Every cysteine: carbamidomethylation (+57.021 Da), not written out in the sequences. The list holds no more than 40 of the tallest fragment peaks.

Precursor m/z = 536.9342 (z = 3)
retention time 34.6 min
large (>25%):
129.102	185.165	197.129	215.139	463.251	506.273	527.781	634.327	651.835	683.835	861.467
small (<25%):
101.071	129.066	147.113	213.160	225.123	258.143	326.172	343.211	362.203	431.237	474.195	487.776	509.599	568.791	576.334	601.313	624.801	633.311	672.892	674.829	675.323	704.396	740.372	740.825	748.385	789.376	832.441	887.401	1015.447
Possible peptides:
#1 EITEREM[+15.9949]QLTSQK	99%
Molecular formula: C65H113N19O26S; Intensity explained: 56%; Protein's organism: Homo sapiens
Ions assigned: 101.07 Q immonium | 129.10 y(1)-H2O | 147.11 y(1) | 215.14 a(2) | 225.12 b(2)-H2O | 258.14 y(2)-NH3 | 326.17 b(3)-H2O | 362.20 y(3) | 463.25 y(4) | 568.79 y(9)++ | 576.33 y(5) | 601.31 y(10)-CH4SO++ | 624.80 y(10)-NH3++ | 633.31 y(10)++ | 651.84 y(11)-CH4SO++ | 674.83 y(11)-H2O++ | 675.32 y(11)-NH3++ | 683.84 y(11)++ | 704.40 y(6) | 740.37 y(12)++ | 887.40 b(7)-H2O | 1015.45 b(8)-H2O

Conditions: The sample is from Homo sapiens. The sample: material: cultured breast cancer cells. Proteolytic enzyme: trypsin. Fragmentation = HCD.